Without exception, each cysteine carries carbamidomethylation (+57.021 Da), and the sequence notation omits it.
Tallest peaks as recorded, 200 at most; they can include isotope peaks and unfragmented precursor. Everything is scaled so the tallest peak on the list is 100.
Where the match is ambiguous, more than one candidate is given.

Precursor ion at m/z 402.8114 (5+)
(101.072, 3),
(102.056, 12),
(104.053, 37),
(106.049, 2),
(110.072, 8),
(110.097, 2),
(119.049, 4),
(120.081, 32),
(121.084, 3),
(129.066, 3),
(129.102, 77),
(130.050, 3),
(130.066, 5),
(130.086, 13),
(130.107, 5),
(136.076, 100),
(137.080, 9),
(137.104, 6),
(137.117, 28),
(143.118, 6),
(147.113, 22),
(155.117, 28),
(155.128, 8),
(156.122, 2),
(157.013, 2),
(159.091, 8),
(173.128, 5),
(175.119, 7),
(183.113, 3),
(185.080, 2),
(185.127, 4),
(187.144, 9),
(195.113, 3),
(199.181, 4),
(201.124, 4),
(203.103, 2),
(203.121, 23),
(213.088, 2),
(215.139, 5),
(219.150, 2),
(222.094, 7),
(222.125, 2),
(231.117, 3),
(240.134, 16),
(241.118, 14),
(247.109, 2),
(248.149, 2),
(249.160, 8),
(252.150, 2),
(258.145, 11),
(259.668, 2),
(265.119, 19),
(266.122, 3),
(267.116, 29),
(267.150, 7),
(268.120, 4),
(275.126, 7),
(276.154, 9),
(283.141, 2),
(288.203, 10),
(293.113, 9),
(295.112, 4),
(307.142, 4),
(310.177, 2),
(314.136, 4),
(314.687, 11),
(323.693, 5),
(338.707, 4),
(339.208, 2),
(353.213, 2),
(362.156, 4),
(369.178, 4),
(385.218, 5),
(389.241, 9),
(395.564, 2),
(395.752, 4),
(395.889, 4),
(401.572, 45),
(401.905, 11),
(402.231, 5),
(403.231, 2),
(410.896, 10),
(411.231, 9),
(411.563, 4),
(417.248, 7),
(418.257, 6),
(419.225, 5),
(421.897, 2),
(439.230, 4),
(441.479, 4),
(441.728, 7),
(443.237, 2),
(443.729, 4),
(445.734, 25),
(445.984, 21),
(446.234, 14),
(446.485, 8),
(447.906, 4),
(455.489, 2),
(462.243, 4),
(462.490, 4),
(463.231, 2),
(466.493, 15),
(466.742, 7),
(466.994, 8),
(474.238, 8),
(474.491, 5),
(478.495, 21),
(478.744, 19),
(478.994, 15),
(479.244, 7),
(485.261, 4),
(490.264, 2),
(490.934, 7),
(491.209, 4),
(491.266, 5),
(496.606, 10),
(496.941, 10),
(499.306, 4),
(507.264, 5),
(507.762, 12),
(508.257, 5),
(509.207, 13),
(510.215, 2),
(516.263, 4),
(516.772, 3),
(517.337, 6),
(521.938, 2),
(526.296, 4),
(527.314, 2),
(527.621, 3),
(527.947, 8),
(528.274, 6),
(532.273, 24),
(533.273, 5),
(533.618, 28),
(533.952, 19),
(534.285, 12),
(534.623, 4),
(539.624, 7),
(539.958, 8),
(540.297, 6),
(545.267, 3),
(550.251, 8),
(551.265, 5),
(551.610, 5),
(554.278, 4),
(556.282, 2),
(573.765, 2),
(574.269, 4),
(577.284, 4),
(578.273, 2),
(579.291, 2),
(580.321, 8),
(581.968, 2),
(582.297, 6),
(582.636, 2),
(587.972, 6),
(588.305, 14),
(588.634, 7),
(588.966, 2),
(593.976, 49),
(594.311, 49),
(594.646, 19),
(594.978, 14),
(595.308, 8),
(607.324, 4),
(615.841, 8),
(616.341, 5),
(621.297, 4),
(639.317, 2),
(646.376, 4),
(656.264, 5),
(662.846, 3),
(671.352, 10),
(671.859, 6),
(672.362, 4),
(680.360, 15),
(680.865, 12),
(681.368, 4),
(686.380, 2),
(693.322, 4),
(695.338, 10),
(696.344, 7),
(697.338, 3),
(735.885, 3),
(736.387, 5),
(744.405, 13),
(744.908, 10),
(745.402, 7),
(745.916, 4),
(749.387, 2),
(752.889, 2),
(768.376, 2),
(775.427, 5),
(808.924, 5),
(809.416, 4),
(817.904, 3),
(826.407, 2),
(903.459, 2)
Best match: VMYEKEAKQQEEKIEK
Match confidence: 99%
Molecular formula: C87H144N22O30S
Intensity explained: 42%
Observed mass: 2009.021 Da
Order not shown by the fragments: V1-M2
Assignments:
  101.072 immonium Q
  102.056 immonium E
  104.053 immonium M
  129.102 y1-H2O
  130.066 y2-NH3^2+
  130.086 y1-NH3
  136.076 immonium Y
  137.080 immonium Y isotope
  147.113 y1
  203.121 a2
  231.117 b2
  258.145 y2-H2O
  276.154 y2
  314.687 y5-H2O^2+
  323.693 y5^2+
  385.218 internal KQQ
  389.241 y3
  410.896 y10^3+
  411.231 y10^3+ isotope
  411.563 y10^3+ 2nd isotope
  443.237 y7-H2O^2+
  443.729 y7-NH3^2+
  496.606 y12^3+
  496.941 y12^3+ isotope
  507.264 y8-H2O^2+
  507.762 y8-NH3^2+
  516.263 y8^2+
  517.337 y4
  539.624 y13^3+
  539.958 y13^3+ isotope
  540.297 y13^3+ 2nd isotope
  545.267 b9-H2O^2+
  550.251 internal YEKE
  554.278 b9^2+
  580.321 y9^2+
  593.976 y14^3+
  594.311 y14^3+ isotope
  594.646 y14^3+ 2nd isotope
  594.978 y14^3+ 3rd isotope
  607.324 y10-NH3^2+
  615.841 y10^2+
  616.341 y10^2+ isotope
  646.376 y5
  671.352 y11-H2O^2+
  671.859 y11-H2O^2+ isotope
  672.362 y11-H2O^2+ 2nd isotope
  680.360 y11^2+
  680.865 y11^2+ isotope
  681.368 y11^2+ 2nd isotope
  735.885 y12-NH3^2+
  736.387 y12-NH3^2+ isotope
  744.405 y12^2+
  744.908 y12^2+ isotope
  775.427 y6
  808.924 y13^2+

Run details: The sample was obtained from Homo sapiens. Recorded for this sample: material: prostate tissue, FFPE radical prostatectomy; extract: whole cell protein extract, FASP digest; method: super-SILAC spike-in, SAX fractionation, Q Exactive. Digestion: trypsin. The fragments were produced by HCD.